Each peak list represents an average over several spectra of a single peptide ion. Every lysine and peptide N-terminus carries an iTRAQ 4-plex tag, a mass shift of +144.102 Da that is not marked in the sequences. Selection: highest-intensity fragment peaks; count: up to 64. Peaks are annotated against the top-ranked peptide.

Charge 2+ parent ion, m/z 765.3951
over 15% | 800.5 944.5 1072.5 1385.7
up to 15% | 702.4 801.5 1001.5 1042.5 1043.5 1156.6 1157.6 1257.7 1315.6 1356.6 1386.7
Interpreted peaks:
m/z 800.5: y7
m/z 1042.5: y9
m/z 1156.6: y10
m/z 1257.7: y11
m/z 944.5: b8
m/z 1001.5: b9
m/z 1072.5: b10
m/z 702.4: a6
m/z 801.5: y7 M+1
m/z 1043.5: y9 M+1
m/z 1157.6: y10 M+1
Peptide call: AGTNIEVDGAPWR
How sure: 99%
Modifications: only the fixed ones | Theoretical neutral mass: 1528.7756 Da | Explained intensity: 84% | Order taken from the database: A1-G2, I5-E6, V7-D8, P11-R13

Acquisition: Origin (species): Arabidopsis thaliana. Ions fragmented via CID. Fragment tolerance: 0.5 m/z.